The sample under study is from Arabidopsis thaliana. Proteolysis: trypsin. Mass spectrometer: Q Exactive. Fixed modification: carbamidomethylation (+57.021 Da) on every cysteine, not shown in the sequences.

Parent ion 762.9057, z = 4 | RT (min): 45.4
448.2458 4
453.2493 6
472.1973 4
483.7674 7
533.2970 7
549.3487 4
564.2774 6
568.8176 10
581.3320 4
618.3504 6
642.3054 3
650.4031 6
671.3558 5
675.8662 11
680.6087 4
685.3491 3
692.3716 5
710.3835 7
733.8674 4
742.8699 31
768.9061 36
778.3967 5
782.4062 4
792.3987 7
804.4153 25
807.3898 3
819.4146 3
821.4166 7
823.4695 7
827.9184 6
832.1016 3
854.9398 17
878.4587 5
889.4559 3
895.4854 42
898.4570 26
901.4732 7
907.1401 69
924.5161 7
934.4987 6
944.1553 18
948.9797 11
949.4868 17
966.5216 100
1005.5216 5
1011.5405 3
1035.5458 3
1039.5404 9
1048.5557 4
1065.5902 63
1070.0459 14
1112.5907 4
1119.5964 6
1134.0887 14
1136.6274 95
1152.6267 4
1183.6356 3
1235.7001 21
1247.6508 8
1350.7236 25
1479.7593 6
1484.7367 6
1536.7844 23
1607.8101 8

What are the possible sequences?
SLEPQNLKELTSTAGEDVAVAMNTFVKR
How sure: good

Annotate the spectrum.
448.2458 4 y_7^2+
453.2493 6 internal PQNL
472.1973 4 unknown
483.7674 7 y_8^2+
533.2970 7 y_9^2+
549.3487 4 y_4
564.2774 6 unknown
568.8176 10 y_10^2+
581.3320 4 unknown
618.3504 6 y_11^2+
642.3054 3 unknown
650.4031 6 y_5
671.3558 5 unknown
675.8662 11 y_12^2+
680.6087 4 y_25^4+
685.3491 3 unknown
692.3716 5 unknown
710.3835 7 internal PQNLKE
733.8674 4 unknown
742.8699 31 unknown
768.9061 36 y_14^2+
778.3967 5 unknown
782.4062 4 b_7
792.3987 7 unknown
804.4153 25 y_15^2+
807.3898 3 unknown
819.4146 3 unknown
821.4166 7 unknown
823.4695 7 unknown
827.9184 6 unknown
832.1016 3 y_23^3+
854.9398 17 y_16^2+
878.4587 5 y_7-NH3
889.4559 3 y_17-H2O^2+
895.4854 42 y_7
898.4570 26 y_17^2+
901.4732 7 unknown
907.1401 69 y_25^3+
924.5161 7 unknown
934.4987 6 unknown
944.1553 18 unknown
948.9797 11 y_18^2+
949.4868 17 y_8-NH3
966.5216 100 y_8
1005.5216 5 y_19^2+
1011.5405 3 unknown
1035.5458 3 unknown
1039.5404 9 b_9
1048.5557 4 y_9-NH3
1065.5902 63 y_9
1070.0459 14 y_20^2+
1112.5907 4 unknown
1119.5964 6 y_10-NH3
1134.0887 14 y_21^2+
1136.6274 95 y_10
1152.6267 4 b_10
1183.6356 3 unknown
1235.7001 21 y_11
1247.6508 8 y_23^2+
1350.7236 25 y_12
1479.7593 6 y_13
1484.7367 6 unknown
1536.7844 23 y_14
1607.8101 8 y_15